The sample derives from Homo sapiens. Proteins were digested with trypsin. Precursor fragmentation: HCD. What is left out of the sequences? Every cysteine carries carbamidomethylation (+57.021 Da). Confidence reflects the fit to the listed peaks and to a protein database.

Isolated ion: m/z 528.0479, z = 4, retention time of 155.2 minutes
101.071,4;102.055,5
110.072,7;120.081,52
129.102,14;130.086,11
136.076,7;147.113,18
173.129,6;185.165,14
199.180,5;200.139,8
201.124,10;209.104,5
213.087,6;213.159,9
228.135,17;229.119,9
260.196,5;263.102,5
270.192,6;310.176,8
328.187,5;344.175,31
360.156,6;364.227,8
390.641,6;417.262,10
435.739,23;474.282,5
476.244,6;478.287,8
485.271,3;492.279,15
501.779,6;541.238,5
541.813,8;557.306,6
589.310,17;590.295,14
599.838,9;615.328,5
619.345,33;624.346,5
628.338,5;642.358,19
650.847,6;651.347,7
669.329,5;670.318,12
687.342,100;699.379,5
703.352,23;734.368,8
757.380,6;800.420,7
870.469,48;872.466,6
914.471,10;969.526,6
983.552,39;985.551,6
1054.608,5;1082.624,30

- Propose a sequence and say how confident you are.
  1. LIRDGSIDLVINLPNNNTK | 0.99

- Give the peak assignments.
  147.113: y1; 476.244: y4; 590.295: y5; 687.342: y6; 344.175: y6 2+; 800.420: y7; 914.471: y8; 628.338: y17 3+; 642.358: b6; 870.469: b8; 435.739: b8 2+; 983.552: b9; 492.279: b9 2+; 1082.624: b10; 541.813: b10 2+; 129.102: y1-H2O; 130.086: y1-NH3; 669.329: y6-H2O; 670.318: y6-NH3; 624.346: b6-H2O; 199.180: a2; 173.129: int. SI-CO; 185.165: int. LV-CO; 200.139: int. IN-CO; 201.124: int. SI; 213.159: int. LV; 228.135: int. IN; 229.119: int. ID; 270.192: int. IR; 328.187: int. DLV; 541.238: int. PNNNT

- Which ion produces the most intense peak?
  m/z 687.342 represents y6, namely the last 6 residues (PNNNTK), charge 1+.

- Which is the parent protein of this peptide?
  Carbamoyl-phosphate synthase [ammonia], mitochondrial (CPS1, P31327), residues 1426 to 1444.

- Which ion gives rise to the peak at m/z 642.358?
  At m/z 642.358: b6, corresponding to the first 6 residues (LIRDGS), charge 1+.